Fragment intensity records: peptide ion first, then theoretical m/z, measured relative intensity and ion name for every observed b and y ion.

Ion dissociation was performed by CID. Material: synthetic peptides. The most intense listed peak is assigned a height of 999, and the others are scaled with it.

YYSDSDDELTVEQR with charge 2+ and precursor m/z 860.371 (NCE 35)
303.178 110 y(2)
327.134 60 b(2)
414.166 70 b(3)
432.220 400 y(3)
529.193 40 b(4)
531.289 250 y(4)
596.278 10 y(10)^2
616.225 30 b(5)
632.336 999 y(5)
697.307 130 y(12)^2
731.252 60 b(6)
745.420 260 y(6)
778.839 40 y(13)^2
846.279 60 b(7)
874.463 120 y(7)
975.321 90 b(8)
989.490 140 y(8)
1088.406 190 b(9)
1104.517 150 y(9)
1189.453 90 b(10)
1191.549 170 y(10)
1288.522 150 b(11)
1306.576 120 y(11)
1393.608 370 y(12)
1417.564 50 b(12)
1545.623 30 b(13)

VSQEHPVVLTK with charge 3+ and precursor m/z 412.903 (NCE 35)
187.108 130 b(2)
328.721 160 y(6)^2
361.245 10 y(3)
389.198 10 b(7)^2
397.250 40 y(7)^2
460.313 20 y(4)
461.771 120 y(8)^2
525.801 430 y(9)^2
545.798 10 b(10)^2
569.317 999 y(10)^2
581.268 50 b(5)
656.434 40 y(6)
793.493 10 y(7)

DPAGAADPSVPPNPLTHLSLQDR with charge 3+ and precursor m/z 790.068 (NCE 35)
266.148 20 y(4)^2
284.124 30 b(3)
341.146 40 b(4)
366.206 10 y(6)^2
412.183 110 b(5)
483.220 120 b(6)
531.289 30 y(4)
541.801 20 y(9)^2
590.328 20 y(10)^2
598.247 240 b(7)
618.321 30 y(5)
647.349 20 y(11)^2
695.299 40 b(8)
731.405 30 y(6)
744.402 739 y(13)^2
782.332 20 b(9)
837.452 40 y(15)^2
868.464 30 y(7)
875.942 20 b(18)^2
881.400 180 b(10)
885.979 999 y(16)^2
943.492 260 y(17)^2
969.511 30 y(8)
976.000 10 b(20)^2
979.010 300 y(18)^2
1014.529 90 y(19)^2
1040.029 20 b(21)^2
1043.040 250 y(20)^2
1078.558 70 y(21)^2
1082.595 40 y(9)
1097.542 20 b(22)^2
1127.085 20 y(22)^2
1189.548 10 b(13)
1487.797 20 y(13)

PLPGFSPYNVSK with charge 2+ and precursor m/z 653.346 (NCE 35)
211.144 40 b(2)
512.287 30 b(5)
548.277 999 y(10)^2
599.319 20 b(6)
604.819 40 y(11)^2
707.372 50 y(6)
794.404 70 y(7)
941.473 30 y(8)
998.494 30 y(9)
1072.546 10 b(10)
1095.547 390 y(10)

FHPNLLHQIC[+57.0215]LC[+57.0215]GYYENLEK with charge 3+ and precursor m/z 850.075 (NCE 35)
285.135 130 b(2)
494.262 20 b(8)^2
503.282 10 y(4)
550.804 30 b(9)^2
630.819 50 b(10)^2
632.325 20 y(5)
644.798 10 y(10)^2
687.361 60 b(11)^2
722.398 30 b(6)
767.376 70 b(12)^2
795.388 60 y(6)
859.457 10 b(7)
877.419 40 b(14)^2
913.914 30 y(14)^2
958.452 30 y(7)
970.456 10 y(15)^2
1015.473 70 y(8)
1023.472 30 b(16)^2
1100.600 20 b(9)
1132.546 999 y(18)^2
1137.035 20 b(18)^2
1175.504 60 y(9)
1201.556 30 b(19)^2
1288.588 30 y(10)
1448.618 40 y(11)

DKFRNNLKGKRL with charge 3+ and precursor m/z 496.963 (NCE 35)
301.211 62 y(5)^2
357.753 62 y(6)^2
416.298 187 y(3)
444.738 187 b(7)^2
471.796 125 y(8)^2
473.319 999 y(4)
508.785 187 b(8)^2
549.846 125 y(9)^2
601.414 624 y(5)
623.381 437 y(10)^2
661.342 62 b(5)
679.394 62 b(11)^2
775.385 62 b(6)
888.469 125 b(7)

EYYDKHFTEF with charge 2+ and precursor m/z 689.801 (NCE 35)
293.113 154 b(2)
295.129 77 y(2)
396.177 154 y(3)
543.245 307 y(4)
543.748 615 y(8)^2
571.203 154 b(4)
607.262 999 b(9)^2
625.280 384 y(9)^2
808.399 461 y(6)
923.426 384 y(7)
983.426 307 b(7)
1084.473 230 b(8)
1086.489 461 y(8)

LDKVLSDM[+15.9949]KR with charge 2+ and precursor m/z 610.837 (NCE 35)
175.119 43 y(1)
303.214 21 y(2)
326.658 11 y(5)^2
357.213 150 b(3)
383.200 11 y(6)^2
386.216 64 b(7)^2
432.734 43 y(7)^2
450.249 236 y(3)
456.282 516 b(4)
459.734 21 b(8)^2
496.781 999 y(8)^2
523.781 54 b(9)^2
554.295 161 y(9)^2
565.276 172 y(4)
569.366 333 b(5)
652.308 537 y(5)
656.398 43 b(6)
765.392 988 y(6)
771.425 129 b(7)
864.461 483 y(7)
992.556 226 y(8)
1046.555 150 b(9)

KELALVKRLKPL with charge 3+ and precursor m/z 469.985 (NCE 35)
229.155 378 y(2)
258.145 37 b(2)
313.721 12 y(5)^2
327.713 24 b(6)^2
357.250 61 y(3)
371.229 37 b(3)
377.769 61 y(6)^2
391.760 24 b(7)^2
427.303 231 y(7)^2
442.266 110 b(4)
483.845 49 y(8)^2
519.363 256 y(9)^2
526.353 85 b(9)^2
555.350 49 b(5)
575.905 585 y(10)^2
590.400 475 b(10)^2
626.435 49 y(5)
638.927 97 b(11)^2
640.427 999 y(11)^2
654.419 61 b(6)
754.530 49 y(6)
853.598 12 y(7)
1051.699 73 b(9)

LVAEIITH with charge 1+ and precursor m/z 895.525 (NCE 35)
257.124 90 y(2)
284.197 50 b(3)
370.208 390 y(3)
413.239 430 b(4)
483.293 230 y(4)
526.324 999 b(5)
612.335 160 y(5)
639.408 480 b(6)
683.372 440 y(6)
740.455 569 b(7)
782.441 40 y(7)

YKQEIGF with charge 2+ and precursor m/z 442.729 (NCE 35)
166.086 450 y(1)
223.108 879 y(2)
275.137 30 b(4)^2
292.166 440 b(2)
331.679 30 b(5)^2
336.192 360 y(3)
360.190 40 b(6)^2
420.224 430 b(3)
465.234 40 y(4)
549.267 190 b(4)
593.293 509 y(5)
662.351 999 b(5)
719.372 480 b(6)
721.388 200 y(6)

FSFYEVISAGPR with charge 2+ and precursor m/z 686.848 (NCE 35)
235.108 30 b(2)
272.172 120 y(2)
329.193 589 y(3)
382.176 40 b(3)
400.230 500 y(4)
487.262 999 y(5)
545.239 90 b(4)
569.798 160 y(10)^2
600.346 579 y(6)
613.314 20 y(11)^2
674.282 150 b(5)
699.415 400 y(7)
773.350 300 b(6)
828.457 380 y(8)
886.435 480 b(7)
973.467 210 b(8)
991.521 300 y(9)
1044.504 270 b(9)
1101.525 130 b(10)
1138.589 120 y(10)
1225.621 20 y(11)

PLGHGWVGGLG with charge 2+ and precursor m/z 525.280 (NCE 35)
189.123 120 y(2)
211.144 40 b(2)
246.145 40 y(3)
268.166 20 b(3)
303.166 170 y(4)
324.666 30 b(6)^2
374.200 70 b(7)^2
402.235 270 y(5)
405.224 110 b(4)
420.212 20 y(9)^2
431.222 619 b(9)^2
462.246 240 b(5)
476.754 20 y(10)^2
487.764 999 b(10)^2
588.314 60 y(6)
645.336 70 y(7)
648.325 450 b(6)
747.394 689 b(7)
782.394 30 y(8)
804.415 240 b(8)
839.416 120 y(9)
861.437 769 b(9)
952.500 30 y(10)